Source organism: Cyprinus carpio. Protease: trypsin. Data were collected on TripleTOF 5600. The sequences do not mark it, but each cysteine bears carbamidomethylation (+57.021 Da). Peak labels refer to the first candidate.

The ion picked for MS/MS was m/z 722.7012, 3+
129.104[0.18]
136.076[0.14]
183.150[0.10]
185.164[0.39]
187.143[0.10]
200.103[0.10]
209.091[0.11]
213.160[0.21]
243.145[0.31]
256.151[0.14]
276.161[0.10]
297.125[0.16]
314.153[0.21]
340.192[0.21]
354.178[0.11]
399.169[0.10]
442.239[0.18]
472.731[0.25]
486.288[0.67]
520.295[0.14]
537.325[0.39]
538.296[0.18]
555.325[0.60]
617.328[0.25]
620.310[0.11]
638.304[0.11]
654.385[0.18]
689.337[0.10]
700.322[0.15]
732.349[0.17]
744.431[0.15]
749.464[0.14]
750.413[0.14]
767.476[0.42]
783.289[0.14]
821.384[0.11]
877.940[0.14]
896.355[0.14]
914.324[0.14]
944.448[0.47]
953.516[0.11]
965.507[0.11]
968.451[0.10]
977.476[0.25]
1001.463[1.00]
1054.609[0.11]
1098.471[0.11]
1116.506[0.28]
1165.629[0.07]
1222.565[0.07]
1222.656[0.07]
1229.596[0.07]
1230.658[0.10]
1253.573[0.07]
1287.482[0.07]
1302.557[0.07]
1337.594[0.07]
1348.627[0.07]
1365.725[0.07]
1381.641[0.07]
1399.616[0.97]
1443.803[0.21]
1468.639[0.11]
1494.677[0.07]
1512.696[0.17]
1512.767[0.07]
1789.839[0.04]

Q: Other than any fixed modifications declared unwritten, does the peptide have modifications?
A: None.

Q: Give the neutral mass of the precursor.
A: The value is 2165.082 Da, the product of (m/z − 1.00728) and 3.

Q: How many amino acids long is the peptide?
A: 19 residues.

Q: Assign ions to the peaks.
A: 486.29 y4; 617.33 y5; 732.35 y6; 944.45 y8; 472.73 y8++; 1001.46 y9; 1116.51 y10; 1302.56 y11; 1399.62 y12; 700.32 y12++; 1512.70 y13; 877.94 y15++; 977.48 y17++; 213.16 b2; 654.39 b6; 767.48 b7; 1165.63 b10; 1222.66 b11; 1098.47 y10-H2O; 1494.68 y13-H2O; 968.45 y17-H2O++; 749.46 b7-H2O; 185.16 a2; 200.10 internal AQ; 243.15 internal NK; 399.17 internal PWD; 442.24 internal AQNK

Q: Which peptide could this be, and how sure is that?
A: LVAQNKLPWDGPDDMPLEK
How sure: 99%
Not ruled out: nothing close